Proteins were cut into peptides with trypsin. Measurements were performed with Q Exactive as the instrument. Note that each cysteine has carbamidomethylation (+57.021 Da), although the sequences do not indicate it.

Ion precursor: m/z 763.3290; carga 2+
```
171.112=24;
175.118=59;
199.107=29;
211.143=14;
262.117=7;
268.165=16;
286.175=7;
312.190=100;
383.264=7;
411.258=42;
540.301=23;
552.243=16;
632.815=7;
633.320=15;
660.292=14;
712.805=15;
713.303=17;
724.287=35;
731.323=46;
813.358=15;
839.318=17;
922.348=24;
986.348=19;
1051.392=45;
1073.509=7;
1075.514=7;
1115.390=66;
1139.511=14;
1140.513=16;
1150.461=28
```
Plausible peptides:
#1 TPLVEM(+15.99)DGDEM(+15.99)TR, 0.99
Modified residues: oxidation on M6 and oxidation on M11
Bond coverage: 9 of 12
Measured neutral mass: 1524.643 Da
Residues the ladder does not order: G8-D9, E10-T12
Peaks accounted for: 171.112 a2 | 175.118 y1 | 199.107 b2 | 211.143 int PL | 312.190 b3 | 383.264 a4 | 411.258 b4 | 540.301 b5 | 552.243 y4 | 660.292 y6-CH4SO | 712.805 y12++ | 713.303 y12++ M+1 | 724.287 y6 | 731.323 precursor-CH4SO++ | 839.318 y7 | 922.348 y8-CH4SO | 986.348 y8 | 1051.392 y9-CH4SO | 1115.390 y9 | 1150.461 y10-CH4SO